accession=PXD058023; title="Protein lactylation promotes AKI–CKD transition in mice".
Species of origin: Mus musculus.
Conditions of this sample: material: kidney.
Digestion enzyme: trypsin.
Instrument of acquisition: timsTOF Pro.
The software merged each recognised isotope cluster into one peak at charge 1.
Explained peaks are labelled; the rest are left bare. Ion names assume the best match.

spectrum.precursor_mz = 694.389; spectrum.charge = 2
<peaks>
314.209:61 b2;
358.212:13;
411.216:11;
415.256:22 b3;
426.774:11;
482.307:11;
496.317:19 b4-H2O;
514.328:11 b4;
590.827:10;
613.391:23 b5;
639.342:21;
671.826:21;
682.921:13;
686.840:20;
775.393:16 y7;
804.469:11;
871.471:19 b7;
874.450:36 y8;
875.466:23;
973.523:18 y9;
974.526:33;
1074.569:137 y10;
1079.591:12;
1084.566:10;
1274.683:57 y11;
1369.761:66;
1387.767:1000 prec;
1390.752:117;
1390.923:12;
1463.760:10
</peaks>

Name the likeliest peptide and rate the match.
- IK[Lactyl]TVVEEVVDGK - highly likely

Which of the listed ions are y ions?
y7, y8, y9, y10 and y11.

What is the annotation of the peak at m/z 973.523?
Assignment for m/z 973.523: y9, i.e. the last 9 residues (VVEEVVDGK), charge 1+.

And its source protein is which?
Keratin, type I cytoskeletal 20 (Krt20, Q9D312), residues 407 to 418.